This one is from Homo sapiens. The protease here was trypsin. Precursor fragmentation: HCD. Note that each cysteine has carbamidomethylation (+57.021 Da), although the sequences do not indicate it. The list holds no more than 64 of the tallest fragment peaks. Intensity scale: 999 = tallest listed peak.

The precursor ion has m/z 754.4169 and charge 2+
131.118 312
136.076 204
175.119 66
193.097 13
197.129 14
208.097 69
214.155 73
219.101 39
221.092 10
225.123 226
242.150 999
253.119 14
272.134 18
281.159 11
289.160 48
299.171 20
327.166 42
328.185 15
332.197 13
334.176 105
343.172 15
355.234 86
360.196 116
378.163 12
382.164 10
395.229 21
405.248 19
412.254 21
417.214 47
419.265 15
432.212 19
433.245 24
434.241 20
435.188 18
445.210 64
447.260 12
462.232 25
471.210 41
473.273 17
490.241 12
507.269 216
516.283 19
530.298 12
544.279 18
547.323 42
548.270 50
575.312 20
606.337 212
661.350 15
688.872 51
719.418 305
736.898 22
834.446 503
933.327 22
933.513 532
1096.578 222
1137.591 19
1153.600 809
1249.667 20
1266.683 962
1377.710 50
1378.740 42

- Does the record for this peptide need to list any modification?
  No reportable modification.

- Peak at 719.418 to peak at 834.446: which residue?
  Gap of 115.028 observed, consistent with residue mass 115.027 for aspartate (D).

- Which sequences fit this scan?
  - LQLGYVDIVFANR	confident

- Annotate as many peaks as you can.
    136.076 immonium Y
  175.119 y1
  193.097 int. GY-28
  214.155 a2
  221.092 int. GY
  225.123 b2-17
  242.150 b2
  272.134 y2-17
  289.160 y2
  299.171 int. QLG
  328.185 int. VDI
  334.176 int. LGY
  343.172 y3-17
  355.234 b3
  360.196 y3
  378.163 int. YVD
  395.229 b4-17
  412.254 b4
  433.245 int. LGYV
  435.188 int. GYVD
  462.232 int. QLGY
  490.241 y4-17
  507.269 y4
  547.323 a5
  575.312 b5
  606.337 y5
  688.872 y12-18^2
  719.418 y6
  834.446 y7
  933.513 y8
  1096.578 y9
  1153.600 y10
  1249.667 y11-17
  1266.683 y11
  1377.710 y12-17

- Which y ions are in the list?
  y1, y2, y3, y4, y5, y6, y7, y8, y9, y10 and y11.

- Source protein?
  Voltage-gated potassium channel subunit beta-3 (KCNAB3, O43448), residues 188 to 200.

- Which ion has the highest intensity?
  m/z 242.150 is assigned as b2, that is, the first 2 residues (LQ), charge 1+.

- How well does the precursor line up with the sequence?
  Calculation gives m/z 754.4170, hence an error of -0.1 ppm.